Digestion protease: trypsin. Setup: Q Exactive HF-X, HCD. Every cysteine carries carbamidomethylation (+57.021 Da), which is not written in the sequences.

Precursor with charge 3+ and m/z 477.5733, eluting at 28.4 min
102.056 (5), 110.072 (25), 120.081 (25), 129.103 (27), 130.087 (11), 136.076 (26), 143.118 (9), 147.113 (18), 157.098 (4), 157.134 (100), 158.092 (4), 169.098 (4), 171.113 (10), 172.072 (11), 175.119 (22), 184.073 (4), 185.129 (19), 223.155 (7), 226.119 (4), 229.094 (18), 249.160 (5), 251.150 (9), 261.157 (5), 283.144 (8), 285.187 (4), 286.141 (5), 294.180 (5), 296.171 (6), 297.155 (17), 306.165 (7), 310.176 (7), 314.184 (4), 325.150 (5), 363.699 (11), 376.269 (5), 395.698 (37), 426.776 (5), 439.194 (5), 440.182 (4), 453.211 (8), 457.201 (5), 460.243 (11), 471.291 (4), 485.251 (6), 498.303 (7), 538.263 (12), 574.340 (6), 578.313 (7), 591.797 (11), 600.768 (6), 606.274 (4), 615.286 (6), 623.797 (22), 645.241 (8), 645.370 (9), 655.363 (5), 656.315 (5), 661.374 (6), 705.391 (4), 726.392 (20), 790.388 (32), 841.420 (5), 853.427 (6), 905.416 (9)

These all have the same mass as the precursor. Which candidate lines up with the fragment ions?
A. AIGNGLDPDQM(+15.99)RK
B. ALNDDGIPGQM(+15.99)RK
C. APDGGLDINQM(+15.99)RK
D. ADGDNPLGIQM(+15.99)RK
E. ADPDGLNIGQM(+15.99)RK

Selected: A, AIGNGLDPDQM(+15.99)RK. Matched b and y ions by option: 9 for A, 4 for B, 3 for C, 2 for D and 2 for E.

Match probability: 0.99
Ions assigned:
m/z 129.103: y1-18
m/z 130.087: y1-17
m/z 147.113: y1
m/z 157.134: a2
m/z 185.129: b2
m/z 229.094: int(GNG)
m/z 286.141: int(GLD)
m/z 363.699: y6-64^2
m/z 395.698: y6^2
m/z 453.211: y7^2
m/z 538.263: y9^2
m/z 578.313: y4
m/z 591.797: y11-64^2
m/z 615.286: y11-17^2
m/z 623.797: y11^2
m/z 726.392: y6-64
m/z 790.388: y6
m/z 841.420: y7-64
m/z 905.416: y7